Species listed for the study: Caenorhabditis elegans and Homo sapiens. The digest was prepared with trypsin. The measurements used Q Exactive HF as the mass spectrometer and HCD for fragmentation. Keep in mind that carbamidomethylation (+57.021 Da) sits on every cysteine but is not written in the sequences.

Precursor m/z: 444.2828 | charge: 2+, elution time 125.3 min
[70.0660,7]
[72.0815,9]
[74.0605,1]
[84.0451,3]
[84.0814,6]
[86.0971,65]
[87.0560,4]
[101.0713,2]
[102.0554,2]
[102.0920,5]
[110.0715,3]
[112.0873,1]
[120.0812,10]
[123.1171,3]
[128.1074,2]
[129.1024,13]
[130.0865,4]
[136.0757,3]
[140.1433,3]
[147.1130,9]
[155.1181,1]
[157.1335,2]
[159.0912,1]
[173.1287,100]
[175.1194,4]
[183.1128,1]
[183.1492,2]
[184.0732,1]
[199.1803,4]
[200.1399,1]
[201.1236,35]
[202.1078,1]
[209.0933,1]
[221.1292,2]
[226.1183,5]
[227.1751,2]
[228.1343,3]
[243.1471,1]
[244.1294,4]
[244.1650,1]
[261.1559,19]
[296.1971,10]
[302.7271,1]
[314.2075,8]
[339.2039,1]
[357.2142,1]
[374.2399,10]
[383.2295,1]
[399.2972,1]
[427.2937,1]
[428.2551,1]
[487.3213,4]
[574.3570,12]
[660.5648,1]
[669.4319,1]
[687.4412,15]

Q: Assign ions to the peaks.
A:
* 84.0814 = immonium K-NH3
* 86.0971 = immonium L/I
* 87.0560 = immonium N
* 129.1024 = y1-H2O
* 130.0865 = y1-NH3
* 147.1130 = y1
* 173.1287 = a2
* 183.1128 = b2-H2O
* 199.1803 = LL-CO internal
* 200.1399 = LN-CO internal
* 201.1236 = b2
* 227.1751 = LL internal
* 228.1343 = LN internal
* 243.1471 = y2-H2O
* 244.1294 = y2-NH3
* 244.1650 = y4^2
* 261.1559 = y2
* 296.1971 = b3-H2O
* 314.2075 = b3
* 357.2142 = y3-NH3
* 374.2399 = y3
* 383.2295 = b4-H2O
* 427.2937 = LLSL internal
* 487.3213 = y4
* 574.3570 = y5
* 669.4319 = y6-H2O
* 687.4412 = y6

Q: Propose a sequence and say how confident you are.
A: SLLSLLNK
Certainty: secure, 99%